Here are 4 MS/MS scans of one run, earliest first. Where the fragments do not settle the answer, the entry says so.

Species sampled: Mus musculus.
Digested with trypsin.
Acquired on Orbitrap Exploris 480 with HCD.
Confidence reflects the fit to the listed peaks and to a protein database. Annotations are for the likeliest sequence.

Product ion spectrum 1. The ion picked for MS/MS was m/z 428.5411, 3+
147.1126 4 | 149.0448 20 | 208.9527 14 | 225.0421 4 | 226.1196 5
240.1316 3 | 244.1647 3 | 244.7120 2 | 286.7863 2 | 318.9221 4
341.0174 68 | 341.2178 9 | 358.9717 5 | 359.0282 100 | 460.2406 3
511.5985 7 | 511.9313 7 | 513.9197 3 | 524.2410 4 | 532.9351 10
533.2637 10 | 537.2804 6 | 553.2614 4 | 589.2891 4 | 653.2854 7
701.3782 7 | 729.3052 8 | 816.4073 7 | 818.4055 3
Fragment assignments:
147.1126: y1
244.1647: y2
341.2178: y3
729.3052: b7
Ranking:
#1 KGPSEDDVDPPK | 0.65

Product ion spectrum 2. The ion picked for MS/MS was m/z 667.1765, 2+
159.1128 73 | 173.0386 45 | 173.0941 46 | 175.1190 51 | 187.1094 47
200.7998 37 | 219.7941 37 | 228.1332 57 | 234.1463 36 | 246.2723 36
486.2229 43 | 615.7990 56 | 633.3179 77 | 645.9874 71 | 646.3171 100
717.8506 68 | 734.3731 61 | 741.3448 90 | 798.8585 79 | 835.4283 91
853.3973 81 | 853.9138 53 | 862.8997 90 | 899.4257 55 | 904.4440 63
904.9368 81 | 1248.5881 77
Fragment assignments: -
Ranking: unassigned

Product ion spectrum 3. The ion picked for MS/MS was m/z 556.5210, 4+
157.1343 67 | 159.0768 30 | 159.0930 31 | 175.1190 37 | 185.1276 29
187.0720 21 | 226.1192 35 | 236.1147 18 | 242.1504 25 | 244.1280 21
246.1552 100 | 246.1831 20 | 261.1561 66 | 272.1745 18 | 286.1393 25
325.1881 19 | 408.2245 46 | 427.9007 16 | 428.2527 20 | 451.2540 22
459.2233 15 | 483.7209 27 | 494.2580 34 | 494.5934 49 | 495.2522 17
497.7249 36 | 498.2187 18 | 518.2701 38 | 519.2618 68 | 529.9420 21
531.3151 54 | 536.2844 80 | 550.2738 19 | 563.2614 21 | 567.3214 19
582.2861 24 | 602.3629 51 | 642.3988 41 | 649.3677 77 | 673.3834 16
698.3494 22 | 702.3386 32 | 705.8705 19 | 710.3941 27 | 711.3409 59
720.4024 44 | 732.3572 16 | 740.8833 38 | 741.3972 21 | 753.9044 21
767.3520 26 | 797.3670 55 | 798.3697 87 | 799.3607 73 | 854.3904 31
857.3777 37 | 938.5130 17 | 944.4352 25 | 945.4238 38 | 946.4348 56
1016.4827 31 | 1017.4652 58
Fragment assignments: -
Ranking: no confident match

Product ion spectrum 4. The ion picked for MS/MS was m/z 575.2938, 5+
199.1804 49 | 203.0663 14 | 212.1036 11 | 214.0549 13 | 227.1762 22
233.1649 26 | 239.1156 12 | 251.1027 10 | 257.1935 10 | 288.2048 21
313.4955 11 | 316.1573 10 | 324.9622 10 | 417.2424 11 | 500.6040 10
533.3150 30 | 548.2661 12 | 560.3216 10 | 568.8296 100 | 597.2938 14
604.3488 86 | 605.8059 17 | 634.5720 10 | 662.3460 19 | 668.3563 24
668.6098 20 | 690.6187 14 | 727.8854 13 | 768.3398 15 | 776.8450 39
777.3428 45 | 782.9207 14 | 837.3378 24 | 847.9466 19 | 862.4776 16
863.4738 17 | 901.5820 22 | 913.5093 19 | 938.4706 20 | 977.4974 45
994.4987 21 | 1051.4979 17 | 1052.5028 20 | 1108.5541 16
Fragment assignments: -
Ranking: no reliable match